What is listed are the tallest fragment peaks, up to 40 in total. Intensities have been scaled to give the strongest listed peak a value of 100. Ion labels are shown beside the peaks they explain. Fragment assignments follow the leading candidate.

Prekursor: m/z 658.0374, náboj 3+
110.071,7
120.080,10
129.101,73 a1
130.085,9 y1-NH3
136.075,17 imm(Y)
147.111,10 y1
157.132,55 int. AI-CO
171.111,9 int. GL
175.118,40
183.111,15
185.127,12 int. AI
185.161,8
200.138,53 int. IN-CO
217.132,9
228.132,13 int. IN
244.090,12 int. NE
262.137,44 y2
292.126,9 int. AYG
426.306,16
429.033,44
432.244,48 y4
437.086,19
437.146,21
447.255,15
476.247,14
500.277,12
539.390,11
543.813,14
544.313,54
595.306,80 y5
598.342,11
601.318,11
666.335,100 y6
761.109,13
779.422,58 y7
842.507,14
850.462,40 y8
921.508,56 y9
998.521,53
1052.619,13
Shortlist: {"(+43.01)-LRIINEPTAAAIAYGLDK": "90%"}
Modified residues: carbamylation on the N-terminus
Formula: C88H146N24O27
Theoretical neutral mass: 1971.0789 Da
Precursor mass error: +5.8 ppm
Intensity explained: 62%
Order not fixed by the main ion series: L1-A9, G15-L16

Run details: Source organism: Homo sapiens. The spectra were recorded with HCD fragmentation.